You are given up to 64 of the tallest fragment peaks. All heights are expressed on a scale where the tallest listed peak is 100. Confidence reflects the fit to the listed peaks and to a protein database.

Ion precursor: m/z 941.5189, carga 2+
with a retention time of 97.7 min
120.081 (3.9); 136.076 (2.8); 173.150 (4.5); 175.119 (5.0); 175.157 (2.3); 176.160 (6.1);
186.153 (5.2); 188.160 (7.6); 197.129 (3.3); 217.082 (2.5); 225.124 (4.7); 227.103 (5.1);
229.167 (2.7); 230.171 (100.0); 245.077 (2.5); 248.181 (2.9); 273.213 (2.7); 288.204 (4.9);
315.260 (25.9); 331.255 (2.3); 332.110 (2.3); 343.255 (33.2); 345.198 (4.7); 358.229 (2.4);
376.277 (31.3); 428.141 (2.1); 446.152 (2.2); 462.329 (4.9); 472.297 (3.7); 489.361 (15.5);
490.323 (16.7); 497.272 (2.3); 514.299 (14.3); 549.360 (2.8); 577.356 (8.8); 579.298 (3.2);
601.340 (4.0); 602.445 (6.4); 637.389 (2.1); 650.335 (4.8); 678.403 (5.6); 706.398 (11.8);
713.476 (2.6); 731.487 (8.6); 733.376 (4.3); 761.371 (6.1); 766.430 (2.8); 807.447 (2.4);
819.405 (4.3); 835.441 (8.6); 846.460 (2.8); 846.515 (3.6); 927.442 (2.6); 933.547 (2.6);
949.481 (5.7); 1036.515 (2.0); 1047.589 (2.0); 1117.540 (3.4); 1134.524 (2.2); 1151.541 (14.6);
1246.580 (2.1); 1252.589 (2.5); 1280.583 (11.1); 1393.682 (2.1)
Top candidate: [+229.1629]-IFSEENSDEIIK[+229.1629]
Conf.: 99%
Mass error: +5.1 ppm
Intensity explained: 72%
Observed mass: 1881.023 Da
Peak annotations: tag ion = 230.17, b1 = 343.26, y1 = 376.28, a1 = 315.26, b2 = 490.32, y2 = 489.36, b8 = 1151.54, b4 = 706.40, b9 = 1280.58, b3 = 577.36, y4 = 731.49, b5 = 835.44, y3 = 602.45, b6 = 949.48, a4 = 678.40, a2 = 462.33, immonium F = 120.08, y5 = 846.52, a3 = 549.36, y6 = 933.55, y4-H2O = 713.48, int SE = 217.08, a9 = 1252.59, int DE = 245.08, a5 = 807.45, int SDE = 332.11, b8-NH3 = 1134.52, int ENSD = 446.15, b10 = 1393.68, y7 = 1047.59, b7 = 1036.52

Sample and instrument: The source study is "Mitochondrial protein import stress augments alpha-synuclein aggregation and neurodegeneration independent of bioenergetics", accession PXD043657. Derived from Mus musculus. Sample details: material: spinal cord, Triton X-100 insoluble fraction; extract: 0.5% Triton X-100 insoluble fraction. The proteins underwent trypsin digestion. Instrument = Orbitrap Fusion Lumos.